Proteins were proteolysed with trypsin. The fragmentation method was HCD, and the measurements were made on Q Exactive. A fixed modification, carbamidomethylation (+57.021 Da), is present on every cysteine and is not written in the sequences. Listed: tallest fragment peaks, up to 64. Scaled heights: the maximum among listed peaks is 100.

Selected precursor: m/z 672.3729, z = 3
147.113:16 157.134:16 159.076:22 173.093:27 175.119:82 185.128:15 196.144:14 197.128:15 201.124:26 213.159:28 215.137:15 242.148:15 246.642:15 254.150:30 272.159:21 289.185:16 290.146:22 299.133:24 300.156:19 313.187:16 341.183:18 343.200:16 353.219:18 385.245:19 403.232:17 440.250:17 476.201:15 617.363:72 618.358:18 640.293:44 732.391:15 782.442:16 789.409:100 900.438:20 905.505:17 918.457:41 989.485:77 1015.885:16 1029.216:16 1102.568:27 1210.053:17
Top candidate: ASASLVISALIAEGDTLIDR
Confidence: 0.99
Molecular formula: C87H151N23O31 | Mass error: +1.1 ppm
Peak identities: {"int. AL-CO": 157.134, "b(2)": 159.076, "y(1)": 175.119, "int. AL": 185.128, "int. TL-H2O": 197.128, "int. SL": 201.124, "int. LV": 213.159, "int. TL": 215.137, "int. ASL-H2O": 254.150, "int. ASL": 272.159, "y(2)": 290.146, "b(4)-H2O": 299.133, "int. ISAL": 385.245, "y(3)": 403.232, "y(5)": 617.363, "y(6)": 732.391, "b(9)-H2O": 782.442, "y(7)": 789.409, "y(8)-H2O": 900.438, "y(8)": 918.457, "y(9)": 989.485, "y(10)": 1102.568}